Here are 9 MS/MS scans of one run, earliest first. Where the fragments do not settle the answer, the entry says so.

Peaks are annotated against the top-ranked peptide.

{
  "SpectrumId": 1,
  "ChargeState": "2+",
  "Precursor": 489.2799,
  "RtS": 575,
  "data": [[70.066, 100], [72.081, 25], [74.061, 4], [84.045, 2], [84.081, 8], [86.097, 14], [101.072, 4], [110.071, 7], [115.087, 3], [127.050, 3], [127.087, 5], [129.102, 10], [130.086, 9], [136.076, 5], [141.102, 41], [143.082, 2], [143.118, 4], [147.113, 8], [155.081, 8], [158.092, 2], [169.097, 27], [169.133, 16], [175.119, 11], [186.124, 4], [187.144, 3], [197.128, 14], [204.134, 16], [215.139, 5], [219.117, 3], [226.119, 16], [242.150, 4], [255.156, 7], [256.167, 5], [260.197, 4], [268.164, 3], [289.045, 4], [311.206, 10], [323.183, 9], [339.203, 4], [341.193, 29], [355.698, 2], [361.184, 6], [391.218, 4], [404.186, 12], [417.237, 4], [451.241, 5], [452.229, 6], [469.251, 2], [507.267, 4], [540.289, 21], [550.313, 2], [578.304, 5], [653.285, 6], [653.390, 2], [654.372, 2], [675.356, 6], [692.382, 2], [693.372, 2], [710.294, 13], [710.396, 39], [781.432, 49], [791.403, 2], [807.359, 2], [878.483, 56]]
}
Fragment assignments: y1 (147.113), y2 (341.193), y3 (469.251), y4 (540.289), y6 (710.396), y6 2+ (355.698), y7 (781.432), y7 2+ (391.218), y8 (878.483), b2 (197.128), b3 (268.164), y1-H2O (129.102), y1-NH3 (130.086), y2-H2O (323.183), y3-H2O (451.241), y3-NH3 (452.229), y6-NH3 (693.372), a2 (169.133), int(PA-CO) (141.102), int(PA) (169.097), int(PAG) (226.119), int(AGL) (242.150), int(PAGL) (339.203), int(LAQH[+57.0215]) (507.267), imm P (70.066), imm V (72.081), imm Q-NH3 (84.045), imm K-NH3 (84.081), imm L/I (86.097), imm Q (101.072), imm H (110.071)
Ranked matches:
* VPAGLAQH[+57.0215]K (0.75)
Measured neutral mass: 976.545 Da

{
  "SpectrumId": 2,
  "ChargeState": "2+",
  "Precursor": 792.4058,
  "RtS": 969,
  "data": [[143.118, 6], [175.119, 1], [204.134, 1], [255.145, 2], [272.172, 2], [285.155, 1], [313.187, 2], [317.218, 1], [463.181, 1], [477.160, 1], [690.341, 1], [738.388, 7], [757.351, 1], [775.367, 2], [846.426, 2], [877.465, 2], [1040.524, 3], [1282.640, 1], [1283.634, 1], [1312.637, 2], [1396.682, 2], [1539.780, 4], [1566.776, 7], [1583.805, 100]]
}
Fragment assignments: y1 (175.119), y2 (272.172), y7 (738.388), b2 (285.155), b6 (846.426), b11 (1312.637), y2-NH3 (255.145), y8-NH3 (877.465), y9-NH3 (1040.524), y11-NH3 (1282.640), y12-NH3 (1396.682), a1 (143.118), precursor (1583.805), y11-NH3 isotope (1283.634)
Ranked matches:
* [+57.0215]-LNNQYRPTGPNPR (0.40)
Measured neutral mass: 1582.797 Da

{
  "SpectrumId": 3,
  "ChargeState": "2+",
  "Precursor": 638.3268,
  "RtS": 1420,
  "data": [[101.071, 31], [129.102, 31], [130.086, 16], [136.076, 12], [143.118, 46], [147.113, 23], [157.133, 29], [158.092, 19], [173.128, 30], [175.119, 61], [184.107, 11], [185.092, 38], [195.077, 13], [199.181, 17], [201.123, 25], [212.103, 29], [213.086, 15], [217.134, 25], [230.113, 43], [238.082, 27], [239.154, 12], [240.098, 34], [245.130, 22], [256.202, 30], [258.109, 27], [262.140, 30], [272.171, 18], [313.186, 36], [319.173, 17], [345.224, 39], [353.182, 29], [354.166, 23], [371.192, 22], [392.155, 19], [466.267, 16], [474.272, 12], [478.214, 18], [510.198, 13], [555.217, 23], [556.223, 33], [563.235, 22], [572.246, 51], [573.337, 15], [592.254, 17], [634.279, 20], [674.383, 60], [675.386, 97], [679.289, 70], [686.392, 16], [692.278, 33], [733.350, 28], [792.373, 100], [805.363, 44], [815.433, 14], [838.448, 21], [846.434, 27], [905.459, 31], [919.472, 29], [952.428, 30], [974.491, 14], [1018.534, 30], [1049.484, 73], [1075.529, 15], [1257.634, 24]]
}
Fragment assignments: y1 (147.113), y2 (262.140), y4 (478.214), y5 (592.254), y6 (679.289), y7 (792.373), y8 (905.459), y9 (1018.534), b2 (258.109), b3 (371.192), y1-H2O (129.102), y1-NH3 (130.086), b2-H2O (240.098), b3-H2O (353.182), b3-NH3 (354.166), b4-H2O (466.267), a1 (101.071), a2 (230.113)
Ranked matches:
* QELILSNSEDK (0.99)
Precursor error: +2.8 ppm
Bond coverage: 8 of 10
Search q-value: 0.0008
Taxon: Mus musculus
Measured neutral mass: 1274.639 Da

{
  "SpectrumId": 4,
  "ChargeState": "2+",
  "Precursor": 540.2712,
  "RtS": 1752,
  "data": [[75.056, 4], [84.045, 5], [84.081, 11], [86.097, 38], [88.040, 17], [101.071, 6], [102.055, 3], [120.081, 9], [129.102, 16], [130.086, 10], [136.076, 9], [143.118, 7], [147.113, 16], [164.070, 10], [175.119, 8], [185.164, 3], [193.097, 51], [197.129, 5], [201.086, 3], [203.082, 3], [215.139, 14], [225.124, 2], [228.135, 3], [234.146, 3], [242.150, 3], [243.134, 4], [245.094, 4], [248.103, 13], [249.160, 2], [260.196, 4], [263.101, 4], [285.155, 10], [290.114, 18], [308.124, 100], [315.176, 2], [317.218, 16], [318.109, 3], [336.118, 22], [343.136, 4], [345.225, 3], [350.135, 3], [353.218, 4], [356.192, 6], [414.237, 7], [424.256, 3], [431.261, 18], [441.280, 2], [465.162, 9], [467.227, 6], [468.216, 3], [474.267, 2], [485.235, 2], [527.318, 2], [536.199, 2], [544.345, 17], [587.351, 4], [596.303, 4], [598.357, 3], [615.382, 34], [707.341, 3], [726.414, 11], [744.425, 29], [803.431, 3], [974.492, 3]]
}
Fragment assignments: y1 (147.113), y2 (260.196), y3 (317.218), y4 (431.261), y5 (544.345), y6 (615.382), y7 (744.425), b2 (336.118), b3 (465.162), b4 (536.199), y1-H2O (129.102), y1-NH3 (130.086), y4-NH3 (414.237), y5-NH3 (527.318), y6-NH3 (598.357), y7-H2O (726.414), b2-H2O (318.109), a2 (308.124), int(EA) (201.086), int(LN) (228.135), int(LNG) (285.155), int(ALNG) (356.192), imm E-H2O (84.045), imm K-NH3 (84.081), imm L/I (86.097), imm D (88.040), imm E (102.055), imm Y (136.076)
Ranked matches:
* [+57.0215]-DYEALNGLK (0.70)
Measured neutral mass: 1078.528 Da

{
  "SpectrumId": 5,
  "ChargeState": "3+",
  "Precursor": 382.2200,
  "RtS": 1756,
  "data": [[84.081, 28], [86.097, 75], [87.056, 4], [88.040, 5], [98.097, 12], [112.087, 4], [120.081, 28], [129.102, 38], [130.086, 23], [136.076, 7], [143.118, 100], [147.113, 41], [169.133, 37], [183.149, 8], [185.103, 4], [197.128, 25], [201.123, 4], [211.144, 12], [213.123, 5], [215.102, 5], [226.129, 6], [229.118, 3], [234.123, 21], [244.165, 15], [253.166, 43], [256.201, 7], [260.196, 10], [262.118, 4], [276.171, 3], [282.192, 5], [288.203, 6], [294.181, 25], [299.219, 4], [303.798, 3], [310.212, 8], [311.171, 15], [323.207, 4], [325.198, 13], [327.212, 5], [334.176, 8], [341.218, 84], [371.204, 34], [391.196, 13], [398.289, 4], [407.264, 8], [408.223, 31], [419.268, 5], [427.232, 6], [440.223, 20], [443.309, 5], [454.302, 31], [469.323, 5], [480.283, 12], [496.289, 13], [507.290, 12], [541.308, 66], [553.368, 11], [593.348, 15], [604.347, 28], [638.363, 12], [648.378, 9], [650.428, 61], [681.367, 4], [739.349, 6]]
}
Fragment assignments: y1 (147.113), y2 (294.181), y3 (408.223), y4 (507.290), y5 (604.347), b2 (327.212), b4 (541.308), b5 (638.363), y1-H2O (129.102), y1-NH3 (130.086), y2-H2O (276.171), y3-NH3 (391.196), b5-NH3 2+ (311.171), a1 (143.118), a2 (299.219), a3 (398.289), int(PV-CO) (169.133), int(PV) (197.128), int(VD) (215.102), int(NF-CO) (234.123), int(NF) (262.118), int(RVD) (371.204), imm K-NH3 (84.081), imm L/I (86.097), imm N (87.056), imm D (88.040), imm R-NH3 (112.087), imm F (120.081)
Ranked matches:
* [+57.0215]-LRVDPVNFK (0.65)
Measured neutral mass: 1143.638 Da

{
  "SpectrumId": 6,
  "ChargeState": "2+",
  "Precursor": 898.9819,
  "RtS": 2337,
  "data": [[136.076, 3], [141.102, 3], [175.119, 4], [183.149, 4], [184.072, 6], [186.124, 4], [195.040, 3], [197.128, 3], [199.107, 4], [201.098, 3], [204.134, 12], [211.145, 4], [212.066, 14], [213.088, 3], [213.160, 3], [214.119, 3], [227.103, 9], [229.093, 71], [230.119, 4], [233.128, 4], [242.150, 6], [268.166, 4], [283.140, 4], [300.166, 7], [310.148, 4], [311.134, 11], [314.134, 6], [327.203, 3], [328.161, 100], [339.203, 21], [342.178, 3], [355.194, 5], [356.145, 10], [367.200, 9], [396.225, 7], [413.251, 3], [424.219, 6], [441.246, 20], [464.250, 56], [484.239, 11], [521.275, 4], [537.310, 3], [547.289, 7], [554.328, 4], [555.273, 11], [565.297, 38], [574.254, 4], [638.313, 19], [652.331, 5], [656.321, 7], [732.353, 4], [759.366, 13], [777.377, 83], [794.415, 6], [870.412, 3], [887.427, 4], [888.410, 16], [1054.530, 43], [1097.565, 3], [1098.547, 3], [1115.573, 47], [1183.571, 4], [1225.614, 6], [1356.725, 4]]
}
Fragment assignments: -
Ranked matches: not identified
Measured neutral mass: 1795.949 Da

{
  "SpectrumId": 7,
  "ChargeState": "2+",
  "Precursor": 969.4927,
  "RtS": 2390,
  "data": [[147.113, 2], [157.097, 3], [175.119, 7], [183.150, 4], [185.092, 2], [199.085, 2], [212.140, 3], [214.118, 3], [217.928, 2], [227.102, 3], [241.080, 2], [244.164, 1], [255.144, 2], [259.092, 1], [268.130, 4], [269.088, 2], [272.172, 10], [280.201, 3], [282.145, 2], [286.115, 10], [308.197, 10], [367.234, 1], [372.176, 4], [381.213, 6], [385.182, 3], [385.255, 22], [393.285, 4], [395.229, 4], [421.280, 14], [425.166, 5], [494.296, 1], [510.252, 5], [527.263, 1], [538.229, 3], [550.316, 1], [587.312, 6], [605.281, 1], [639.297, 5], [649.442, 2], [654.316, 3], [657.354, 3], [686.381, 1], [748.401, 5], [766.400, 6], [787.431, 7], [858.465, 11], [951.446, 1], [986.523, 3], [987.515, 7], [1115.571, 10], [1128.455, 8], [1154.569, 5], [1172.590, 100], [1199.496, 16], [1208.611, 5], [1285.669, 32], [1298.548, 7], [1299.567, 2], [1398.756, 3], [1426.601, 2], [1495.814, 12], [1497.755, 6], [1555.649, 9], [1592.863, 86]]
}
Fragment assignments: y1 (175.119), y2 (272.172), y3 (385.255), y5 (587.312), y6 (686.381), y7 (787.431), y8 (858.465), y9 (987.515), y10 (1115.571), y11 (1172.590), y12 (1285.669), y13 (1398.756), y14 (1495.814), y14 2+ (748.401), y15 (1592.863), b2 (259.092), b7 (766.400), y2-NH3 (255.144), y11-H2O (1154.569), b2-H2O (241.080), b4-H2O (425.166), int(SP-CO) (157.097), int(SP) (185.092), int(SPP) (282.145), int(PPL) (308.197), int(SPPL) (395.229), int(PPLI) (421.280)
Ranked matches:
* EESPPLIGQQ[+0.9840]ATVSDIPR (0.55)
* EESPPLIGQ[+0.9840]QATVSDIPR (0.40)
Taxon: Mus musculus
Measured neutral mass: 1936.971 Da

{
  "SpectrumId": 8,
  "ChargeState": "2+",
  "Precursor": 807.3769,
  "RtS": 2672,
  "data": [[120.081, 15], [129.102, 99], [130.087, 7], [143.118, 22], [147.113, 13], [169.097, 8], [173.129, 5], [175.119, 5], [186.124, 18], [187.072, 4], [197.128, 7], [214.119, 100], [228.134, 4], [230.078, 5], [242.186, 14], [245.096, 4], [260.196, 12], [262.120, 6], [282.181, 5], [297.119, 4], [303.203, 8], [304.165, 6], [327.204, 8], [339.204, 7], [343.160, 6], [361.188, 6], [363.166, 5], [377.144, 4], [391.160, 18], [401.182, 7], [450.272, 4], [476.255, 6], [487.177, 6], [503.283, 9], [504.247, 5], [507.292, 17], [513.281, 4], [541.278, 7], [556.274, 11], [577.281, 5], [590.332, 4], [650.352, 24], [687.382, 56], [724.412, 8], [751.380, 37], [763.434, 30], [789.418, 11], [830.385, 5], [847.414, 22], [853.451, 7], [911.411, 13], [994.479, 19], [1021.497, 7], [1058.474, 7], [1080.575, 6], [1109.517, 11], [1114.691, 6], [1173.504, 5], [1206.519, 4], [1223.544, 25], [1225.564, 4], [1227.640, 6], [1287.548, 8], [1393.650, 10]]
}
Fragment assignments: y1 (147.113), y3 (303.203), y4 (450.272), y5 (507.292), y7 (751.380), y8 (911.411), y9 (1058.474), y10 (1173.504), y11 (1287.548), b2 (214.119), b3 (327.204), b5 (556.274), y1-NH3 (130.087), y6-CH4SO (590.332), y7-CH4SO (687.382), y8-CH4SO (847.414), y9-CH4SO (994.479), y11-CH4SO (1223.544), y13-CH4SO (1393.650), a1 (129.102), a2 (186.124), int(IN) (228.134), int(ND) (230.078), int(PM[+15.9949]) (245.096), int(GFG) (262.120), int(FGV) (304.165), int(IND) (343.160), int(GFGV) (361.188), int(NDF) (377.144), imm F (120.081)
Ranked matches:
* [+57.0215]-VGINDFC[+57.0215]PM[+15.9949]GFGVK (0.50)
* [+57.0215]-VGINDFC[+57.0215]P[+15.9949]MGFGVK (0.20)
Measured neutral mass: 1612.739 Da

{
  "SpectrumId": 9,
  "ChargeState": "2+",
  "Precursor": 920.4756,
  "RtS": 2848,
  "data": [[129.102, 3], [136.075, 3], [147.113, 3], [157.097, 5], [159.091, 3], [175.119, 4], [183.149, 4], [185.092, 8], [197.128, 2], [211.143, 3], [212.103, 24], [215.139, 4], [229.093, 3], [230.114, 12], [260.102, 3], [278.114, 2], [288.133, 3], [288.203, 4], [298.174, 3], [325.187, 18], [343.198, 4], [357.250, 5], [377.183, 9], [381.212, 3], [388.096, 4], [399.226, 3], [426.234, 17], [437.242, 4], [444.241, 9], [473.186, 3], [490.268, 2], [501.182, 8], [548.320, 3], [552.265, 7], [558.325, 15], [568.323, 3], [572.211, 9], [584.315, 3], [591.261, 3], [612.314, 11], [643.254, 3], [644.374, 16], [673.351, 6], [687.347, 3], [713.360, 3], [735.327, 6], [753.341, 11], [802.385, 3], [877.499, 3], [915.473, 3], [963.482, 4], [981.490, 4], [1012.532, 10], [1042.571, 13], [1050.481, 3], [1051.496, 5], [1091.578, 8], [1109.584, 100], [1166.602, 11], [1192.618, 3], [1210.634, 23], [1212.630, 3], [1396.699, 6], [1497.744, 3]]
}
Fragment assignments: y1 (147.113), y3 (357.250), y6 (558.325), y7 (673.351), y9 (915.473), y10 (1012.532), y11 (1109.584), y12 (1210.634), b2 (230.114), b3 (343.198), b4 (444.241), y1-H2O (129.102), y11-H2O (1091.578), y12-H2O (1192.618), b2-H2O (212.103), b3-H2O (325.187), b4-H2O (426.234), b5-H2O (612.314), b6-H2O (713.360), int(SP-CO) (157.097), int(PL-CO) (183.149), int(SP) (185.092), int(TL-H2O) (197.128), int(PL) (211.143), int(TL) (215.139), int(TW) (288.133), int(SPI) (298.174), int(PPLE) (437.242), int(PPLED) (552.265), imm W (159.091)
Ranked matches:
* [+57.0215]-ATLTWTPPLEDGGSPIK (0.70)
Measured neutral mass: 1838.937 Da

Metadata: The sample was sourced from Mus musculus. The sample: strain: C57BL/6; material: knee joint cartilage; health: osteoarthritis (anterior cruciate ligament transection). The proteins had been digested by trypsin. Spectrometer: Q Exactive HF.